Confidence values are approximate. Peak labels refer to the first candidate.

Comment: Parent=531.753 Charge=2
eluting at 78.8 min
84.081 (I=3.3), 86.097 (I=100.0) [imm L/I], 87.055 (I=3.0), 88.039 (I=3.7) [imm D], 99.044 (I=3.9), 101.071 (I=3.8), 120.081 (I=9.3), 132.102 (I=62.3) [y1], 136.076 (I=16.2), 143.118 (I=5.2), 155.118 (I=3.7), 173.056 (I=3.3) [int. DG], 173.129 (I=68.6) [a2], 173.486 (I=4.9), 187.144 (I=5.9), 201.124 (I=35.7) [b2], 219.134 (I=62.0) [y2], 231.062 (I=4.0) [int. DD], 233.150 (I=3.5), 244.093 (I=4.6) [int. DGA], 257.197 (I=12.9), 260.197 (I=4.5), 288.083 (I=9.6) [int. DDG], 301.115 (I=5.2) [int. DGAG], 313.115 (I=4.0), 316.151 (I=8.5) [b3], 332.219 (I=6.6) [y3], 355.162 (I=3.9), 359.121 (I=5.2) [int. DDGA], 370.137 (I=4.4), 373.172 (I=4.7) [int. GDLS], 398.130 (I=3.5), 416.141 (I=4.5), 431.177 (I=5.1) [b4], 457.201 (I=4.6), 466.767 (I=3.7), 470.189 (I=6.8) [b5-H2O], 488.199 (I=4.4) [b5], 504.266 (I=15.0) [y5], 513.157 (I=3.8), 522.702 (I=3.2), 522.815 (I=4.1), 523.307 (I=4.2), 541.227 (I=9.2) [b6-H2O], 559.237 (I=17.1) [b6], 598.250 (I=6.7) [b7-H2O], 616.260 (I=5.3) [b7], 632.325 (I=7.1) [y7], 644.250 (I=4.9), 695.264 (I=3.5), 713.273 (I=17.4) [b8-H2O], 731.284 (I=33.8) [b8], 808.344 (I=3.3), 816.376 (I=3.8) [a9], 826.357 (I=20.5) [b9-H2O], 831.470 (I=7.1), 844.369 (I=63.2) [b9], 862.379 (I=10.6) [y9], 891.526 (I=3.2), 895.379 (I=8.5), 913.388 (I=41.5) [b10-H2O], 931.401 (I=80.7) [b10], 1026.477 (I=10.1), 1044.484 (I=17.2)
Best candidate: SLDDGAGDLSL [99%]
Formula: C43H71N11O20 | Explained intensity: 80% | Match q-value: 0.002 | Protein match: Zinc finger protein PLAG1 (PLAG1, Q6DJT9) | Location: 390-400 | Neutral mass: 1061.491 Da | Order not shown by the fragments: S1-L2

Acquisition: The material is from Homo sapiens. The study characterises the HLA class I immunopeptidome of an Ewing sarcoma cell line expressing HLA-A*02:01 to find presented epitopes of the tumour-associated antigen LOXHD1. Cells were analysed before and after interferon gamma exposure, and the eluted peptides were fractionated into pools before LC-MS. Proteolytic digestion was not part of the sample preparation. Instrument of acquisition: Orbitrap Fusion.